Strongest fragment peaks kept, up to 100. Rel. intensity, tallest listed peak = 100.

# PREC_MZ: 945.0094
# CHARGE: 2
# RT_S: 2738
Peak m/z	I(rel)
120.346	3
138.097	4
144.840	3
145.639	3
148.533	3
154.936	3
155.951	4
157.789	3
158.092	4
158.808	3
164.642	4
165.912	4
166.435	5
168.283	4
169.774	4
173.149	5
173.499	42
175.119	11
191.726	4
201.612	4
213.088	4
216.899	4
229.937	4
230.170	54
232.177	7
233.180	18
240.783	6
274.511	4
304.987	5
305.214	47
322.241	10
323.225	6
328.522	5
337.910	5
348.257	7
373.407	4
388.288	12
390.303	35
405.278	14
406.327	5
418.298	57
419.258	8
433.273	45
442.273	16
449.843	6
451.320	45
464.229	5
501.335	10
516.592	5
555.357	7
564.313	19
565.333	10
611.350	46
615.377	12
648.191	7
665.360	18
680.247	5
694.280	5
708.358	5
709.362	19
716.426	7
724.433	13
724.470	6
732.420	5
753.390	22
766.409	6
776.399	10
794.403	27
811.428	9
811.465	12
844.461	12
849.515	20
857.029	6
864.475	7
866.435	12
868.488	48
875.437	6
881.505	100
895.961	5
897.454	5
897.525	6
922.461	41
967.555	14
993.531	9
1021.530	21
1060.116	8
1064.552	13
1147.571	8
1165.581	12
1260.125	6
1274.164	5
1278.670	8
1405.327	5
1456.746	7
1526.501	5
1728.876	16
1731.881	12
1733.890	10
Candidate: (+304.21)-QMTEQVGSIC(+57.02)K(+304.21) 0.99
Molecular formula: C67[13C]14H139N17[15N]4O25S2
Calculated monoisotopic mass: 1888.0043 Da
Share of listed intensity explained: 37%
Bonds covered: 10 of 10
Neutral mass: 1888.004 Da
Ions assigned:
868.49,y5
305.21,cleaved tag
611.35,y2
451.32,y1
433.27,b1
922.46,b5
794.40,b4
1021.53,b6
564.31,b2
665.36,b3
967.56,y6
405.28,a1
724.43,y3
1165.58,b8
811.47,y4
776.40,b4-18
993.53,a6
1147.57,b8-18
1278.67,b9
1456.75,y10
766.41,a4

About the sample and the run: The sample analysed here came from Rattus norvegicus. Experimental condition: material: whole brain. The sample was digested using trypsin. Fragmentation was carried out by HCD, with Orbitrap Fusion as the instrument.